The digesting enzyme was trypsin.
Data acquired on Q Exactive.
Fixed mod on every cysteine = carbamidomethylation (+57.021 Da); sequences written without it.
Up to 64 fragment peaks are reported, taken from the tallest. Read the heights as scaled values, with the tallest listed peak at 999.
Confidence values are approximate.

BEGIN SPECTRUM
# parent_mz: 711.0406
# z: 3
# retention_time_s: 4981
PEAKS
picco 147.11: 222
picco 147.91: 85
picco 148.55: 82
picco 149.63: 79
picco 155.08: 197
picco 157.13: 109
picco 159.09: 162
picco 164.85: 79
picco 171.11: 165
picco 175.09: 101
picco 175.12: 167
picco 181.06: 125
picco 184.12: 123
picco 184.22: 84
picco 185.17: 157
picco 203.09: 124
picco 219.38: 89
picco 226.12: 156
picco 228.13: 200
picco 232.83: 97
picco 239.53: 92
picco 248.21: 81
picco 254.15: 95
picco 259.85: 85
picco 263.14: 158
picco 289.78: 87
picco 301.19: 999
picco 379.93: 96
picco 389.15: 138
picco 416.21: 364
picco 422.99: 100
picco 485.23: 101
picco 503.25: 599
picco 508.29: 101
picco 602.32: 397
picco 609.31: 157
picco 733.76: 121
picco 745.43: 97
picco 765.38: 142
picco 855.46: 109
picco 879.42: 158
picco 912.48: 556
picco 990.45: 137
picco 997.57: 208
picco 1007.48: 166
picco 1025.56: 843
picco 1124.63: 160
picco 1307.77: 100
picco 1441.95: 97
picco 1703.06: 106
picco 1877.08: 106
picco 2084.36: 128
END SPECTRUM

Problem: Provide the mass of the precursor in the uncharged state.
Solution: The m/z less the proton mass (1.00728), all multiplied by 3, is 2130.100 Da.

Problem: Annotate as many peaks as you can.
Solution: 147.11 is y1, 301.19 is y3, 416.21 is y4, 503.25 is y5, 602.32 is y6, 765.38 is y7, 879.42 is y8, 1007.48 is y9, 855.46 is b7, 912.48 is b8, 1025.56 is b9, 1124.63 is b10, 485.23 is y5-18, 990.45 is y9-17, 185.17 is a2, 997.57 is a9, 155.08 is int GP, 171.11 is int GL, 228.13 is int VQ, 263.14 is int YV

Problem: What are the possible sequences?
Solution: VLRDELEGLVQNYVSN(deam)GPK, probability 99%

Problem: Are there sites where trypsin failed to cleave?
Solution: 1, located after R3.

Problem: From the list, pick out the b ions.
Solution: b7, b8, b9 and b10.

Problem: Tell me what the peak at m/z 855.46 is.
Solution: mz=855.46; ion=b7; description=the first 7 residues (VLRDELE), charge 1+